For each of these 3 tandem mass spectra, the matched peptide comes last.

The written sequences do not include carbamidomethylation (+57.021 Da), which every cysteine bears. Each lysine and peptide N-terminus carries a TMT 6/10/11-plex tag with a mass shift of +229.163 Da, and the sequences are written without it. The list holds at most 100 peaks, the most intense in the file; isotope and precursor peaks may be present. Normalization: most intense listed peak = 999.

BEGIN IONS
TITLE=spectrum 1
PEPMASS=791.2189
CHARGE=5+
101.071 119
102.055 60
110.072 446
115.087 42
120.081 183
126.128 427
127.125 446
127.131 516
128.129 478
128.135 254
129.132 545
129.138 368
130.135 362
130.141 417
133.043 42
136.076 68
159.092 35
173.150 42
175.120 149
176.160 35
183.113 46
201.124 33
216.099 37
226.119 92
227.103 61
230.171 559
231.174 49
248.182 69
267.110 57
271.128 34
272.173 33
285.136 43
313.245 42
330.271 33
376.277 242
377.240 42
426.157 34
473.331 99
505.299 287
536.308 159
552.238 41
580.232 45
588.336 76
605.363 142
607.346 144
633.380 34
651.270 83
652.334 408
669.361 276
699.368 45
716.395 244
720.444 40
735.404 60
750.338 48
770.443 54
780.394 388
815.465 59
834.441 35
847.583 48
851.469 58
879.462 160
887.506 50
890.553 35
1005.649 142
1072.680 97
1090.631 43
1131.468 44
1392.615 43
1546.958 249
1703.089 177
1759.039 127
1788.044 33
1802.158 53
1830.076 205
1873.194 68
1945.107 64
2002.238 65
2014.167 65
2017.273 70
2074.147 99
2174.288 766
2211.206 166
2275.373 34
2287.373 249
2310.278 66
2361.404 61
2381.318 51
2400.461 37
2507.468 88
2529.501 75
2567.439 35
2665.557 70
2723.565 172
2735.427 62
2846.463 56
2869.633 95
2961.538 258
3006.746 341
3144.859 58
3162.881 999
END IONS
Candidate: FQM[Oxidation]QVLPQCGHAVHEDAPDKVAEAVATFLIR (confidence 0.99)
Elemental formula: C170[13C]8H281N45[15N]2O50S2 | Explained intensity: 57% | Protein's organism: Homo sapiens | Neutral mass: 3951.058 Da
Peak labels: 101.071 (Q immonium), 102.055 (E immonium), 110.072 (H immonium), 120.081 (F immonium), 126.128 (tag reporter), 127.125 (tag reporter), 127.131 (tag reporter), 128.129 (tag reporter), 128.135 (tag reporter), 129.132 (tag reporter), 129.138 (tag reporter), 130.135 (tag reporter), 130.141 (tag reporter), 133.043 (C(cam) immonium), 175.120 (y1), 230.171 (cleaved tag), 231.174 (cleaved tag isotope), 377.240 (b1), 426.157 (internal CGHA), 505.299 (b2), 580.232 (internal PQCGH), 588.336 (b3-CH4SO), 651.270 (internal PQCGHA), 652.334 (b3), 716.395 (b4-CH4SO), 720.444 (y6), 780.394 (b4), 815.465 (b5-CH4SO), 851.469 (a5), 879.462 (b5), 890.553 (y8), 1090.631 (y10), 1546.958 (y12), 1759.039 (y14), 1830.076 (y15), 1945.107 (y16), 2074.147 (y17), 2211.206 (y18), 2310.278 (y19), 2381.318 (y20), 2735.427 (y23), 2846.463 (y24-NH3)

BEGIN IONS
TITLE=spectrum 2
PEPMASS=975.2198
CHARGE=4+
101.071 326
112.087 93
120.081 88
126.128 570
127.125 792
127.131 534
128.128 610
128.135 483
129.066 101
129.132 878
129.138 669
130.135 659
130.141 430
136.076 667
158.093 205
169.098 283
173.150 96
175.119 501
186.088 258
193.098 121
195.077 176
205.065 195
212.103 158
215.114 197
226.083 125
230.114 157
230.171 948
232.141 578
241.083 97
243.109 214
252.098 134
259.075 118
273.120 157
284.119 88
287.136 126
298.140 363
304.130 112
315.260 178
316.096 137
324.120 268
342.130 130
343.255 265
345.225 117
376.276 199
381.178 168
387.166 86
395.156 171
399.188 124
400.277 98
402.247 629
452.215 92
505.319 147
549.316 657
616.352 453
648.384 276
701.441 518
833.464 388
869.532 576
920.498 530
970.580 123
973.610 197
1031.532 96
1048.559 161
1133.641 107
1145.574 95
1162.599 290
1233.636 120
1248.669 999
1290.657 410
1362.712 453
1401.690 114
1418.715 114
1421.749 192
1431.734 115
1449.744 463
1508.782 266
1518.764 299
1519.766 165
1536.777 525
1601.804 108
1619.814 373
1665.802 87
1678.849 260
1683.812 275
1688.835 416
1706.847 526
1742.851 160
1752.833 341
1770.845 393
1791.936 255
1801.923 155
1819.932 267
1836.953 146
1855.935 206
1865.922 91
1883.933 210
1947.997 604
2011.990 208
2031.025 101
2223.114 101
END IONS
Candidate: LGTDKCDNSSM[Oxidation]SLQM[Oxidation]GYTQGANQSGQVFGLGR (confidence 0.99)
Elemental formula: C155[13C]8H263N45[15N]2O57S3 | Explained intensity: 80% | Protein's organism: Homo sapiens | Neutral mass: 3896.850 Da
Peak labels: 101.071 (Q immonium), 112.087 (R-NH3 immonium), 120.081 (F immonium), 126.128 (tag reporter), 127.125 (tag reporter), 127.131 (tag reporter), 128.128 (tag reporter), 128.135 (tag reporter), 129.066 (internal GA), 129.132 (tag reporter), 129.138 (tag reporter), 130.135 (tag reporter), 130.141 (tag reporter), 136.076 (Y immonium), 158.093 (y1-NH3), 175.119 (y1), 186.088 (internal QG), 205.065 (internal M[Oxidation]G), 212.103 (internal TQ-H2O), 215.114 (y2-NH3), 230.114 (internal TQ), 230.171 (cleaved tag), 232.141 (y2), 243.109 (internal NQ), 273.120 (internal QSG), 287.136 (internal TQG), 315.260 (a1), 343.255 (b1), 345.225 (y3), 387.166 (internal NQSG), 400.277 (b2), 402.247 (y4), 549.316 (y5), 616.352 (b4), 648.384 (y6), 833.464 (y8), 920.498 (y9), 973.610 (b5), 1031.532 (y10-NH3), 1048.559 (y10), 1133.641 (b6), 1145.574 (y11-NH3), 1162.599 (y11), 1233.636 (y12), 1248.669 (b7), 1290.657 (y13), 1362.712 (b8), 1401.690 (y14-NH3), 1418.715 (y14), 1421.749 (a9), 1431.734 (b9-H2O), 1449.744 (b9), 1508.782 (a10), 1518.764 (b10-H2O), 1519.766 (b10-H2O isotope), 1536.777 (b10), 1619.814 (b11-CH4SO), 1665.802 (b11-H2O), 1683.812 (b11), 1706.847 (b12-CH4SO), 1742.851 (a12), 1752.833 (b12-H2O), 1770.845 (b12), 1819.932 (b13-CH4SO), 1855.935 (a13), 1865.922 (b13-H2O), 1883.933 (b13), 1947.997 (b14-CH4SO), 2011.990 (b14)

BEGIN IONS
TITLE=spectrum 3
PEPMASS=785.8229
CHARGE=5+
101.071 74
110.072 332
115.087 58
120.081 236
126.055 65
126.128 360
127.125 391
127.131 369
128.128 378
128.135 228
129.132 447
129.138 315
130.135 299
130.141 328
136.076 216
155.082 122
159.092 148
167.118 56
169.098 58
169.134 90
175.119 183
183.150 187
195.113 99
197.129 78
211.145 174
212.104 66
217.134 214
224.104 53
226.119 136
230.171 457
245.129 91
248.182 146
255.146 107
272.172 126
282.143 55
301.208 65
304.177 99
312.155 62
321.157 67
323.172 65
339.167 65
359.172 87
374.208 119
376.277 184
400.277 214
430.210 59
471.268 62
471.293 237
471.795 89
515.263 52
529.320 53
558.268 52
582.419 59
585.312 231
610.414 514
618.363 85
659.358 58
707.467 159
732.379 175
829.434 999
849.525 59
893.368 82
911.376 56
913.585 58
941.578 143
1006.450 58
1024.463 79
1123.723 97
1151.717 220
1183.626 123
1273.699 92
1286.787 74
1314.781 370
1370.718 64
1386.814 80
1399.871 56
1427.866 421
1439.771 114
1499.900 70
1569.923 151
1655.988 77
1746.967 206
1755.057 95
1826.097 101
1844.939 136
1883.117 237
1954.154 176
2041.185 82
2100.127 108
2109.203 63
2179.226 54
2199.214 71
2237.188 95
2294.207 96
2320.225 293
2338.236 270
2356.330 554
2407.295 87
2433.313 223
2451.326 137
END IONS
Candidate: AVPIPPHPIYIPPSMMEHTLPPPPSGLPFNAQPR (confidence 0.99)
Elemental formula: C181[13C]4H283N44[15N]O45S2 | Explained intensity: 73% | Protein's organism: Homo sapiens | Neutral mass: 3924.078 Da
Peak labels: 101.071 (Q immonium), 110.072 (H immonium), 120.081 (F immonium), 126.128 (tag reporter), 127.125 (tag reporter), 127.131 (tag reporter), 128.128 (tag reporter), 128.135 (tag reporter), 129.132 (tag reporter), 129.138 (tag reporter), 130.135 (tag reporter), 130.141 (tag reporter), 136.076 (Y immonium), 167.118 (internal PP-CO), 169.134 (internal VP-CO), 175.119 (y1), 183.150 (internal PI-CO), 195.113 (internal PP), 197.129 (internal VP), 211.145 (internal PI), 217.134 (internal PF-CO), 226.119 (internal QP), 230.171 (cleaved tag), 245.129 (internal PF), 255.146 (y2-NH3), 272.172 (y2), 301.208 (b1), 339.167 (internal PPSG), 359.172 (internal PFN), 374.208 (internal PIY), 400.277 (b2), 430.210 (internal PFNA), 471.268 (y4), 471.293 (b7++), 471.795 (b7++ isotope), 558.268 (internal PFNAQ), 582.419 (a4), 585.312 (y5), 610.414 (b4), 707.467 (b5), 732.379 (y6), 829.434 (y7), 913.585 (a7), 941.578 (b7), 1123.723 (a9), 1151.717 (b9), 1183.626 (y11), 1286.787 (a10), 1314.781 (b10), 1399.871 (a11), 1427.866 (b11), 2100.127 (b17), 2237.188 (b18), 2320.225 (b19-H2O), 2338.236 (b19), 2433.313 (b20-H2O), 2451.326 (b20)

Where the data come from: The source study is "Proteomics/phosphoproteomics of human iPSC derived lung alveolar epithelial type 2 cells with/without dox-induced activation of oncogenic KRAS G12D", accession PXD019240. Species of origin: Homo sapiens. The proteins underwent trypsin digestion. MS used: Q Exactive HF-X. These are deconvoluted peaks, so an ion of higher charge, the precursor included, can appear at its 1+ m/z.